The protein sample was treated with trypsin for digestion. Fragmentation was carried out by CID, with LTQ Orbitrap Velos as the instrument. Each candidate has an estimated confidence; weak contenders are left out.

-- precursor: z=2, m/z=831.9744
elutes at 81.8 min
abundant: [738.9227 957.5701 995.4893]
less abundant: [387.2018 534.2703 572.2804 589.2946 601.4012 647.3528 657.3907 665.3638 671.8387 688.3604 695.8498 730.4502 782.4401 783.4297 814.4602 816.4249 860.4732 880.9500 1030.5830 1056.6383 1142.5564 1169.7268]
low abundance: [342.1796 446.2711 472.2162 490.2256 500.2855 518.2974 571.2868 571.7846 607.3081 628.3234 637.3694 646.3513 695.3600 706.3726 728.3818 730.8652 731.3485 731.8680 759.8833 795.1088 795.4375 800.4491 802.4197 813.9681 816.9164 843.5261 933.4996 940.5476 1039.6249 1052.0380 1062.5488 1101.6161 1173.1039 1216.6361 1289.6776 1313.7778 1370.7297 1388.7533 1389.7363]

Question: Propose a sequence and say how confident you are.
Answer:
#1 VSYGSLVNIENLVKK: 99%

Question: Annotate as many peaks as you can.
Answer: 601.4012 = y5 | 730.4502 = y6 | 843.5261 = y7 | 957.5701 = y8 | 1056.6383 = y9 | 1169.7268 = y10 | 1313.7778 = y12 | 657.3907 = y12++ | 738.9227 = y13++ | 782.4401 = y14++ | 607.3081 = b6 | 706.3726 = b7 | 933.4996 = b9 | 1062.5488 = b10 | 1289.6776 = b12 | 1388.7533 = b13 | 940.5476 = y8-NH3 | 1039.6249 = y9-NH3 | 589.2946 = b6-H2O | 688.3604 = b7-H2O | 802.4197 = b8-H2O | 1370.7297 = b13-H2O

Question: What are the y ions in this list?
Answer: y5, y6, y7, y8, y9, y10, y12, y13 and y14.

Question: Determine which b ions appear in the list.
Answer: b6, b7, b9, b10, b12 and b13.

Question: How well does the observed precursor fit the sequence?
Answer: Using the theoretical m/z of 831.9749, one obtains an error of -0.6 ppm.

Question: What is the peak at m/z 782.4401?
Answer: You are looking at y14++ at m/z 782.4401, which corresponds to the last 14 residues (SYGSLVNIENLVKK), charge 2+.